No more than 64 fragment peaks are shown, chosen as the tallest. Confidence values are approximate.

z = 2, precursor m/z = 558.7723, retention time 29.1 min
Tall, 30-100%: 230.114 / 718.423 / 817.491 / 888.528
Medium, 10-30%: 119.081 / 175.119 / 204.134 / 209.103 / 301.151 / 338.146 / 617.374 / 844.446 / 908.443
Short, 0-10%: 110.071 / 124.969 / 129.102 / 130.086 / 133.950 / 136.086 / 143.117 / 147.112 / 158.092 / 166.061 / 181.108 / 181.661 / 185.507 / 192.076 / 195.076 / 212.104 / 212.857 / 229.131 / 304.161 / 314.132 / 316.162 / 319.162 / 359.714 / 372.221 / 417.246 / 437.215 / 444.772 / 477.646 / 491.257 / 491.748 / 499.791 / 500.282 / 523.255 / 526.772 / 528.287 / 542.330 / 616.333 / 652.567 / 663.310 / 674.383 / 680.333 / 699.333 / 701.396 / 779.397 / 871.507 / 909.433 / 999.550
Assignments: 301.151: y3-18 | 209.103: b2 | 338.146: b3 | 204.134: y2 | 844.446: y8-64 | 908.443: y8 | 491.257: y9-64^2 | 523.255: y9^2 | 779.397: y7 | 110.071: imm(H) | 129.102: y1-18 | 147.112: y1 | 181.108: a2 | 526.772: parent-64^2 | 319.162: y3 | 663.310: y6-17 | 680.333: y6 | 616.333: y6-64 | 437.215: b4 | 130.086: y1-17
Interpretation: AHEVTM(ox)LDGK
Assignment confidence: almost certain, 99%
Share of listed intensity explained: 29%
Bond coverage: 7 of 9
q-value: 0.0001
From protein: Glutamate synthase [NADPH] small chain (gltD, P9WN19)
Protein positions: 373-382
Taxon: Mycobacterium tuberculosis
Measured neutral mass: 1115.530 Da
Order taken from the database: T5-L7
Further peaks fit a co-eluting peptide: TQAVTSNLKR/2 at m/z 559.32, with 175.119: y1 | 230.114: b2 | 617.374: y5 | 718.423: y6 | 817.491: y7 | 888.528: y8

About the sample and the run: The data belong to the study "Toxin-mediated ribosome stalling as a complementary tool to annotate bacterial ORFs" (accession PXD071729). Source organism: Mycobacterium tuberculosis H37Rv. Digestion enzyme: trypsin. Note that the instrument was Orbitrap Eclipse.